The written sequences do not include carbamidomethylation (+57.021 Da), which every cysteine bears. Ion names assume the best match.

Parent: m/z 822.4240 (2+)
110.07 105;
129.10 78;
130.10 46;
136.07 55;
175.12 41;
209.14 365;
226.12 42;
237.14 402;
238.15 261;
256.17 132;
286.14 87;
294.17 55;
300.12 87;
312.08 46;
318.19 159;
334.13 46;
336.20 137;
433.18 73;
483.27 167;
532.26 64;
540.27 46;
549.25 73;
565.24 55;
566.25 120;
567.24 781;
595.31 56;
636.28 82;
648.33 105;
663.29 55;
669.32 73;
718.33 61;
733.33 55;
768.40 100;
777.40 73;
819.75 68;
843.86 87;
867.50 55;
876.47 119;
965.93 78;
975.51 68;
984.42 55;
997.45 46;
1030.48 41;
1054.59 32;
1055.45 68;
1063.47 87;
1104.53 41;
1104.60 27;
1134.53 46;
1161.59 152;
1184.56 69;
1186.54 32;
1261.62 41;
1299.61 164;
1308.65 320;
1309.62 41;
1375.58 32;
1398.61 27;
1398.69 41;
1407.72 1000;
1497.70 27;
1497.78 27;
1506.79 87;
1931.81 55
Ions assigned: {"y6+": 648.33, "y9+": 975.51, "y11+": 1161.59, "y12+": 1308.65, "y13+": 1407.72, "y14+": 1506.79, "b2+": 237.14, "b3+": 336.20, "b4+": 483.27, "b7+": 768.40, "b11+": 1184.56, "b12+": 1299.61, "b13+": 1398.69, "y1-H2O+": 129.10, "b3-H2O+": 318.19, "a2+": 209.14, "int(GEV)": 286.14, "Imm-H": 110.07}
Matches:
1. HVVFGEVVEGMDVVK (prob. 99%)
Modified residues: none
Share of listed intensity explained: 50%
Cleavages seen: 10 of 14
Measured neutral mass: 1642.833 Da

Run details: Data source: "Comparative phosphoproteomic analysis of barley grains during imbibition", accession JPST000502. The sample: organism: Hordeum vulgare; strain: Golden Promise; material: embryo; extract: phosphopeptide enrichment (HAMMOC, titania). The protease used was trypsin. Measured on TripleTOF 5600.